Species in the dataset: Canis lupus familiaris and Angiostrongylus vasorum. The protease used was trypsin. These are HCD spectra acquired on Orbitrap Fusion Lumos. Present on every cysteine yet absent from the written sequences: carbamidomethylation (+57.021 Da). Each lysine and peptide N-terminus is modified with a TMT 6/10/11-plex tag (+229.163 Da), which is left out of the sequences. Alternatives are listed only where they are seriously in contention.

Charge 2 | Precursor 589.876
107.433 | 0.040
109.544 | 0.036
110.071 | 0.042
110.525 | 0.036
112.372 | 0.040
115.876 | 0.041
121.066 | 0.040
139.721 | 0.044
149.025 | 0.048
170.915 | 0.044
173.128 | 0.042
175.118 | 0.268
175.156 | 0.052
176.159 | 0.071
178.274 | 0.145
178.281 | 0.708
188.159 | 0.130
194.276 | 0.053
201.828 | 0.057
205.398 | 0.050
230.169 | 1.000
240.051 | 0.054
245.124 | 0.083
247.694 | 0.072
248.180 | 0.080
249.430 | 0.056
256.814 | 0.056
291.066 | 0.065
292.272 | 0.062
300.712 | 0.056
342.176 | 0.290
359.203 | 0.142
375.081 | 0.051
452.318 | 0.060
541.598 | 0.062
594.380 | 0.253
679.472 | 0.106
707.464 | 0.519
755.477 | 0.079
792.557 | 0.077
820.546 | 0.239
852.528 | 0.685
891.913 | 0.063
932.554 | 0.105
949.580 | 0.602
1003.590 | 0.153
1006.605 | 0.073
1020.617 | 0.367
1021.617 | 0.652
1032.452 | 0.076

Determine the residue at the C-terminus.
Residue: arginine (R).

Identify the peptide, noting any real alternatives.
PPGILLPSR
Confidence: firm

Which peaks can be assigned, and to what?
175.118 = y1 | 230.169 = whole tag | 245.124 = y2-NH3 | 342.176 = y3-NH3 | 359.203 = y3 | 594.380 = b4 | 679.472 = a5 | 707.464 = b5 | 755.477 = y7 | 792.557 = a6 | 820.546 = b6 | 852.528 = y8